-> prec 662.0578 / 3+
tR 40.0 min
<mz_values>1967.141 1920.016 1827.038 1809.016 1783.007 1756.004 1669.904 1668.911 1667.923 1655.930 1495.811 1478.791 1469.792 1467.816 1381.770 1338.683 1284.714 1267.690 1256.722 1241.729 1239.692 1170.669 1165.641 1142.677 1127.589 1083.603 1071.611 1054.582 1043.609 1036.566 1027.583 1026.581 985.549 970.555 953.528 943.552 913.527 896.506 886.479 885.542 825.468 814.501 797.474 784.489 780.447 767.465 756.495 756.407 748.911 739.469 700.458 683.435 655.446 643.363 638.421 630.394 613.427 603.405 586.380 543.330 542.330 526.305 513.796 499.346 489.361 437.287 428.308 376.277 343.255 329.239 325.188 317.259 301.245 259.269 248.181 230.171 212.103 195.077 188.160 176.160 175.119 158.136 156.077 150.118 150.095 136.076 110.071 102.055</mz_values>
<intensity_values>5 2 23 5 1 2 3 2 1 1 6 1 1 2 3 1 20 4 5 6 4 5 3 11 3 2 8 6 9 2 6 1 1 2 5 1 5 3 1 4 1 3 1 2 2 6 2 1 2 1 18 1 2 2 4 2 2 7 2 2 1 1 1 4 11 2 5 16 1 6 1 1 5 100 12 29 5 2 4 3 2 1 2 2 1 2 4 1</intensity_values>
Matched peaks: immonium E at 102.055 | cleaved tag at 230.171 | a1 at 301.245 | internal-PNL at 325.188 | b1 at 329.239 | y1 at 376.277 | b2 at 428.308 | y2 at 489.361 | b3 at 499.346 | y3-17 at 586.380 | y3 at 603.405 | b4-17 at 638.421 | b4 at 655.446 | y4-17 at 683.435 | y4 at 700.458 | a5 at 756.495 | b5-17 at 767.465 | b5 at 784.489 | y5-17 at 797.474 | y5 at 814.501 | a6 at 885.542 | b6-17 at 896.506 | b6 at 913.527 | b7-17 at 953.528 | b7 at 970.555 | a8 at 1043.609 | b8-17 at 1054.582 | b8 at 1071.611 | a9 at 1142.677 | b9 at 1170.669 | a10 at 1256.722 | b10-17 at 1267.690 | b10 at 1284.714 | b11 at 1381.770 | y11-18 at 1467.816 | b12-17 at 1478.791 | b12 at 1495.811 | y13 at 1655.930
Top candidate: [TMT6plex]-VVAREEGTVNPNLK[TMT6plex] - 99%
Modifications: a TMT 6/10/11-plex tag on the N-terminus and a TMT 6/10/11-plex tag on K14 | Precursor mass error: -0.2 ppm | Bonds covered: 13 of 13 | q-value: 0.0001 | From protein: Aspartate--tRNA(Asp/Asn) ligase (aspS, O32038) | Protein positions: 78-91 | Protein's organism: Bacillus subtilis | Measured neutral mass: 1983.152 Da | Residues the ladder does not order: none

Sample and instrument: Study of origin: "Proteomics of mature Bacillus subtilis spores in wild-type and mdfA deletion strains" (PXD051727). Organism(s): Bacillus subtilis PY79. Experimental condition: strain: PY79; material: mature spores; extract: high pH reversed-phase peptide fraction; fraction: 4. The protein sample was treated with trypsin for digestion. The mass spectrometer was Orbitrap Fusion.